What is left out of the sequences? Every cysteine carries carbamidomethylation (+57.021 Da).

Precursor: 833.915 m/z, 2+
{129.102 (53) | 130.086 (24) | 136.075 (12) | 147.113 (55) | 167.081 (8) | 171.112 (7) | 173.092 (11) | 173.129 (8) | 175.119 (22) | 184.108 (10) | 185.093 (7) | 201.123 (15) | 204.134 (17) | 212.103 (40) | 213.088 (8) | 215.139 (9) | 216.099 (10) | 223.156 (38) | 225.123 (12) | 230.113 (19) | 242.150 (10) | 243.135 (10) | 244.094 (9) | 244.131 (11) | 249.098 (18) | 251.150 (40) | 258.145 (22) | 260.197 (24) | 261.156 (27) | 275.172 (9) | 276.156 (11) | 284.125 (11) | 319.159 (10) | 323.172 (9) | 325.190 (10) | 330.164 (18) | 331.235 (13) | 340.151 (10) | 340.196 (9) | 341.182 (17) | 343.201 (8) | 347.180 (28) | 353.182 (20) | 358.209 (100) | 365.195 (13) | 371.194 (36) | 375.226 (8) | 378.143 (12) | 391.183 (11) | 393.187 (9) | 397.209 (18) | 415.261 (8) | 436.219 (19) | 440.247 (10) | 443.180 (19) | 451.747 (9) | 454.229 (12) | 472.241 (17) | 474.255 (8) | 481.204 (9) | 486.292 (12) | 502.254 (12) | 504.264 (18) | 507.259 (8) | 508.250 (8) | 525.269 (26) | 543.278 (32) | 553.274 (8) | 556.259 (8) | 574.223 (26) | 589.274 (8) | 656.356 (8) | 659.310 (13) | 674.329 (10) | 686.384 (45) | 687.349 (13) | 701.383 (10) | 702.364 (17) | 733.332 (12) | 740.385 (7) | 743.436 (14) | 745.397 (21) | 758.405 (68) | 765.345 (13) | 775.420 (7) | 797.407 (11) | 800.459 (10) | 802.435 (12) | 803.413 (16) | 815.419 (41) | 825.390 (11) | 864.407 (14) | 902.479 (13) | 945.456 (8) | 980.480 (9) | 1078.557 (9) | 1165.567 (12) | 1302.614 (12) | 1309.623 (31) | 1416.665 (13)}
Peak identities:
| m/z | ion |
|---|---|
| 129.10 | y1-H2O |
| 130.09 | y1-NH3 |
| 136.08 | imm Y |
| 147.11 | y1 |
| 223.16 | a2 |
| 244.13 | y2-NH3 |
| 251.15 | b2 |
| 261.16 | y2 |
| 340.20 | y3-H2O |
| 341.18 | y3-NH3 |
| 347.18 | b3-H2O |
| 358.21 | y3 |
| 365.20 | b3 |
| 451.75 | b8 2+ |
| 474.26 | a4 |
| 502.25 | b4 |
| 589.27 | b5 |
| 765.35 | y6 |
| 775.42 | a7 |
| 803.41 | b7 |
| 825.39 | precursor-NH3 2+ |
| 864.41 | y7 |
| 902.48 | b8 |
| 1078.56 | y9 |
| 1165.57 | y10 |
| 1302.61 | y11 |
| 1309.62 | b11 |
| 1416.67 | y12 |
First choice: HLNHSTIVYEDPNK 99%
Theoretical neutral mass: 1665.8111 Da; Bonds covered: 9 of 13; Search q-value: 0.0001; From protein: WD_REPEATS_REGION domain-containing protein (swan-1, Q93758); Protein positions: 254-267; Neutral mass: 1665.815 Da; Stretches of unproven order: H1-L2, T6-I7, Y9-D11

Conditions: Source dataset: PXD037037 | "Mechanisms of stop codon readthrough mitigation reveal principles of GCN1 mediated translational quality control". The study's record names Caenorhabditis elegans and Homo sapiens. Digestion of the proteins employed trypsin. Spectra from Q Exactive HF, fragmentation method HCD.